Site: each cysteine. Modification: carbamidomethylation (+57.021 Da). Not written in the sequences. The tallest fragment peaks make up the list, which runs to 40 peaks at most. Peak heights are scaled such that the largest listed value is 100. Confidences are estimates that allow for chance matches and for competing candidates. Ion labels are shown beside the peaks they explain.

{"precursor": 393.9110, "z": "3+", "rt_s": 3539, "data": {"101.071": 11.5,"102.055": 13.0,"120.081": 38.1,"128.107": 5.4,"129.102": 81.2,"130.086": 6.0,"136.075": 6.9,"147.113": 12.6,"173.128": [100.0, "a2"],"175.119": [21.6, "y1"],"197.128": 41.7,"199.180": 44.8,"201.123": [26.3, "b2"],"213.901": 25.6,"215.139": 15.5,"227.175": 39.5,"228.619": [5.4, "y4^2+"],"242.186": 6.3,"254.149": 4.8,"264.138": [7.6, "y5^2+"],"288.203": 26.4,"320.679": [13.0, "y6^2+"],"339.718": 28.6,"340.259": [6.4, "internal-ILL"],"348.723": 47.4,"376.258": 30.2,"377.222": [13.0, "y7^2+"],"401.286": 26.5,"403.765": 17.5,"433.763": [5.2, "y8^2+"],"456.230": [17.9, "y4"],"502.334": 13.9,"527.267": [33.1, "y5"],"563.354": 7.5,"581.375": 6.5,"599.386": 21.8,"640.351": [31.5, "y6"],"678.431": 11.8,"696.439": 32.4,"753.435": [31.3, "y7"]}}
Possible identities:
1. TVILLLAHGSR | 0.99
Modifications: none; Theoretical neutral mass: 1178.7135 Da; Bonds covered: 7 of 10; Organism: Mus musculus; Neutral mass: 1178.711 Da; Residues whose order the peaks leave open: T1-V2, H8-S10

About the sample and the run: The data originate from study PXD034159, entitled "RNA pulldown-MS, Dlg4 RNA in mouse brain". Organism(s): Mus musculus. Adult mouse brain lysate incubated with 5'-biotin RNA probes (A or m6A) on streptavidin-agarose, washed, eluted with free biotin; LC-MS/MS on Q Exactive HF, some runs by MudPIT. Sample conditions: material: brain lysate; extract: RNA pulldown eluate (biotin elution). Proteolytic enzyme: trypsin. Data acquired on Q Exactive HF.